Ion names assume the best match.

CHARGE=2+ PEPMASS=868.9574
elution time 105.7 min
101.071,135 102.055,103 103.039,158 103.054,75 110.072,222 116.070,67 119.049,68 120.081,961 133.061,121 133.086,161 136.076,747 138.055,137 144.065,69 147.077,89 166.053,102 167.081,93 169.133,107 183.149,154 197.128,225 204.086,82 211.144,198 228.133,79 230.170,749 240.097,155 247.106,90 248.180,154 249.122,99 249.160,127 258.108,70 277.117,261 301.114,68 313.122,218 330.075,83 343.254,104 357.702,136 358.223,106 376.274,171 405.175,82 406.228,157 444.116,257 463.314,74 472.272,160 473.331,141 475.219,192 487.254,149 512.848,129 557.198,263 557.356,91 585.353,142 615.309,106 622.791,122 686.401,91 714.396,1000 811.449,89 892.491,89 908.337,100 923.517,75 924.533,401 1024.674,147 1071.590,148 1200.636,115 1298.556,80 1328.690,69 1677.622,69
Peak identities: 101.071 [imm. Q]; 102.055 [imm. E]; 120.081 [imm. F]; 133.061 [y1]; 136.076 [imm. Y]; 228.133 [y2-18]; 230.170 [cleaved tag]; 358.223 [b1]; 405.175 [internal FEQ]; 472.272 [b2]; 487.254 [internal EPLF]; 557.356 [a3]; 585.353 [b3]; 615.309 [internal PLFEQ]; 686.401 [a4]; 714.396 [b4]; 811.449 [b5]; 924.533 [b6]; 1071.590 [b7]; 1200.636 [b8]; 1328.690 [b9]
Top hit: [TMT6plex]-QNLEPLFEQYIN (prob. 99%)
Chemical formula: C77[13C]4H122N17[15N]O24; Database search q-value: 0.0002; Precursor neutral mass: 1735.900 Da; Termini: one end was not made by the enzyme; Order not fixed by the main ion series: Y10-I11

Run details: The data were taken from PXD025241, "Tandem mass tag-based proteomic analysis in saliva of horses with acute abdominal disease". The sample under study is from Equus caballus. Conditions of this sample: material: saliva; mixed conditions: acute abdominal disease and healthy horses with pooled internal standard. Proteins were subjected to digestion with trypsin. Data were collected on Q Exactive Plus.